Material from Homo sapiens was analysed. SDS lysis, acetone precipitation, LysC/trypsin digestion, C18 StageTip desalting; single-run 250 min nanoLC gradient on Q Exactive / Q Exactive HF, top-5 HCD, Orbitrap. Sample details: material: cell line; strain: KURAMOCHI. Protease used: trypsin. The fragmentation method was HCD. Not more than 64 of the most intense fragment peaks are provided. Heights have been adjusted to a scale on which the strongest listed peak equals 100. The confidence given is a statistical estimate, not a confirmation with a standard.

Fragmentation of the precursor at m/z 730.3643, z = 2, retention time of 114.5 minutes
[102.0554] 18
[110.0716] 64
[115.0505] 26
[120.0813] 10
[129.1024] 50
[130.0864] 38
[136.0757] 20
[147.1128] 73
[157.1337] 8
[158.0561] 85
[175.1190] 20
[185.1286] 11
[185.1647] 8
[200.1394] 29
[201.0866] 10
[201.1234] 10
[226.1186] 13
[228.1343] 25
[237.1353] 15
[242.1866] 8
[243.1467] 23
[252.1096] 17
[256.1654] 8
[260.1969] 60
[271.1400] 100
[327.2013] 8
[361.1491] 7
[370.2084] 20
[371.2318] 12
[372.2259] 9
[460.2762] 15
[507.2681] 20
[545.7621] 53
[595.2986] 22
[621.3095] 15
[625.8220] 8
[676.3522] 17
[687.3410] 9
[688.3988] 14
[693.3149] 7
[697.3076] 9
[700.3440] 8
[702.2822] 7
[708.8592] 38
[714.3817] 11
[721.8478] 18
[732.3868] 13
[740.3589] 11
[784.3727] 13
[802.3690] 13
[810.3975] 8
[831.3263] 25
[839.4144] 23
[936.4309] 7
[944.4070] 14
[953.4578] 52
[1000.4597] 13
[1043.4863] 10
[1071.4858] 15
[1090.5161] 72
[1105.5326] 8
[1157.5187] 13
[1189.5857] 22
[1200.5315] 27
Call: [Carbamyl]-NIVHNYSEAEIK (confident)
Modifications: carbamylation on the N-terminus
Explained intensity: 71%
Bond coverage: 10 of 11
Precursor neutral mass: 1458.714 Da
Order not fixed by the main ion series: S7-E8
Fragment assignments: 102.0554 [imm(E)], 110.0716 [imm(H)], 129.1024 [y1-H2O], 130.0864 [y1-NH3], 136.0757 [imm(Y)], 147.1128 [y1], 158.0561 [b1], 201.0866 [internal EA], 237.1353 [internal VH], 242.1866 [y2-H2O], 243.1467 [a2], 252.1096 [internal HN], 260.1969 [y2], 271.1400 [b2], 370.2084 [b3], 371.2318 [y3-H2O], 460.2762 [y4], 507.2681 [b4], 545.7621 [y9^2+], 595.2986 [y10^2+], 621.3095 [b5], 676.3522 [y6], 721.8478 [precursor-NH3^2+], 784.3727 [b6], 839.4144 [y7], 936.4309 [y8-NH3], 953.4578 [y8], 1043.4863 [a9], 1071.4858 [b9], 1090.5161 [y9], 1189.5857 [y10], 1200.5315 [b10]